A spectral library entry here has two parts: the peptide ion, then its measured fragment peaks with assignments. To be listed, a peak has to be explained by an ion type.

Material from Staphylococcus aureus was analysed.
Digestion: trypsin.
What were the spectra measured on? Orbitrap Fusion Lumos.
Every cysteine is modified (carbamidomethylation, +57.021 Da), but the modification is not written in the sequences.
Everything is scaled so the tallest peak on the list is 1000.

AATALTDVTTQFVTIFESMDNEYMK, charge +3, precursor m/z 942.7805
• 120.080 [269] immonium F
• 136.076 [71] immonium Y
• 143.081 [61] b2
• 147.112 [74] y1
• 226.119 [118] b3-H2O
• 278.153 [80] y2
• 297.156 [160] b4-H2O
• 315.166 [122] b4
• 428.251 [146] b5
• 441.215 [127] y3
• 511.284 [107] b6-H2O
• 570.256 [113] y4
• 684.307 [169] y5
• 743.392 [182] b8
• 930.371 [196] y7
• 1017.403 [499] y8
• 1055.527 [176] b11-H2O
• 1146.437 [468] y9
• 1293.509 [1000] y10
• 1507.642 [242] y12
• 1606.682 [172] y13
Match confidence: 0.99